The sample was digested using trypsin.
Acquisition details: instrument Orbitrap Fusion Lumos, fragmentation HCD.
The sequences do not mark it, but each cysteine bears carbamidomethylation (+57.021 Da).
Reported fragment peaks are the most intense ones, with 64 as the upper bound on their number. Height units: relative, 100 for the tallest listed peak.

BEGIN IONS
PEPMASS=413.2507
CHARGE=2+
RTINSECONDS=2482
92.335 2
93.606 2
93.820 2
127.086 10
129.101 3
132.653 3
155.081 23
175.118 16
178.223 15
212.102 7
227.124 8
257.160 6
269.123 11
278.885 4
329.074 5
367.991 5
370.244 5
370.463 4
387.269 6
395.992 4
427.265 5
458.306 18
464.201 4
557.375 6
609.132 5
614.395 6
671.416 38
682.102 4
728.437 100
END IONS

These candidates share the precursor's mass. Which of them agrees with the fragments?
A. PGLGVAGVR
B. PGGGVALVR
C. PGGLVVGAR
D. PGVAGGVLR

B, that is, PGGGVALVR. Matched b and y ions: 4 for A, 10 for B, 6 for C and 5 for D.

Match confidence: secure
What each peak is: 127.09 a2; 155.08 b2; 175.12 y1; 212.10 b3; 257.16 y2-NH3; 269.12 b4; 370.24 y3-NH3; 387.27 y3; 458.31 y4; 557.38 y5; 614.40 y6; 671.42 y7; 728.44 y8